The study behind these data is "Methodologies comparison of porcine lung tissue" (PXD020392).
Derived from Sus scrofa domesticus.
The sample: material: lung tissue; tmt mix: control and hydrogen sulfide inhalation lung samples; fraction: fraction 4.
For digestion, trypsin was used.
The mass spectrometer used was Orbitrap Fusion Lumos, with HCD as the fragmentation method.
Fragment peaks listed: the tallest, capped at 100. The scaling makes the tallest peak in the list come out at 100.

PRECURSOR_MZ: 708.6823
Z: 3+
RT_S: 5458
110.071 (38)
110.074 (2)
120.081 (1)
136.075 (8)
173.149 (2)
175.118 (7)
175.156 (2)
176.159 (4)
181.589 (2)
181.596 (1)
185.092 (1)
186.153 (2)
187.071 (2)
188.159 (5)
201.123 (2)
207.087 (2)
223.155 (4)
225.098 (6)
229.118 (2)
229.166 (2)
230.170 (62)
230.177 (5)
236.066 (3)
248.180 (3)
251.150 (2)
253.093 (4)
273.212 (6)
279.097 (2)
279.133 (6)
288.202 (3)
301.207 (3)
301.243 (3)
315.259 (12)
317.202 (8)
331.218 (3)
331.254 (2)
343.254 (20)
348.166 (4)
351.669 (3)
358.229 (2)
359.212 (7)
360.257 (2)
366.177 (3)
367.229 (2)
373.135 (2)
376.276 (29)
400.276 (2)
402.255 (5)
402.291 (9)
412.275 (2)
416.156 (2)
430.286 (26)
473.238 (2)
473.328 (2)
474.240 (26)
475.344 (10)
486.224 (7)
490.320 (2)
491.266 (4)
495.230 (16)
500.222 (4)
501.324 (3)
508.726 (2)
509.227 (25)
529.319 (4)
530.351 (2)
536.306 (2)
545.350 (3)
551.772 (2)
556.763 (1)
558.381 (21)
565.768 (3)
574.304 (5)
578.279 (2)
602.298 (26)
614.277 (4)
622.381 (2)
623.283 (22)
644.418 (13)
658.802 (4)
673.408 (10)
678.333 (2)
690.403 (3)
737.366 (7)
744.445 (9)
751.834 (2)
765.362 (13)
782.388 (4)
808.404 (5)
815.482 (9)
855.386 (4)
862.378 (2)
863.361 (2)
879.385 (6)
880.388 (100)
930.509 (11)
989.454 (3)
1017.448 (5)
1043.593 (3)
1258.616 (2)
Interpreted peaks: imm(H) at 110.071, imm(Y) at 136.075, int(DA) at 187.071, int(LD-CO) at 201.123, int(HL-CO) at 223.155, int(DH-CO) at 225.098, int(LD) at 229.118, whole tag at 230.170, int(HL) at 251.150, int(DH) at 253.093, int(YD) at 279.097, a1 at 331.218, b1 at 359.212, int(DHL) at 366.177, int(DAAD) at 373.135, y1 at 376.276, int(YDH) at 416.156, b2 at 474.240, y2 at 475.344, b6-H2O²⁺ at 500.222, b6²⁺ at 509.227, b7-H2O²⁺ at 556.763, y3-CH4SO at 558.381, b7²⁺ at 565.768, a3 at 574.304, b3 at 602.298, b8-H2O²⁺ at 614.277, y3 at 622.381, b8²⁺ at 623.283, b9²⁺ at 658.802, y4-CH4SO at 673.408, a4 at 737.366, y5-CH4SO at 744.445, b11²⁺ at 751.834, b4 at 765.362, y6-CH4SO at 815.482, b5-H2O at 862.378, b5-NH3 at 863.361, b5 at 880.388, y7-CH4SO at 930.509, a6 at 989.454, b6 at 1017.448, y8-CH4SO at 1043.593
Candidate sequences:
#1 [TMT6plex]-EDQYDHLDAADM[Oxidation]VK[TMT6plex] [0.99]
Modifications: a TMT 6/10/11-plex tag on the N-terminus, oxidation on M12 and a TMT 6/10/11-plex tag on K14 | Chemical formula: C85[13C]8H144N20[15N]2O32S | Monoisotopic mass: 2123.0247 Da | Precursor mass error: +0.2 ppm | Explained intensity: 67% | Measured neutral mass: 2123.025 Da | Order not shown by the fragments: A10-D11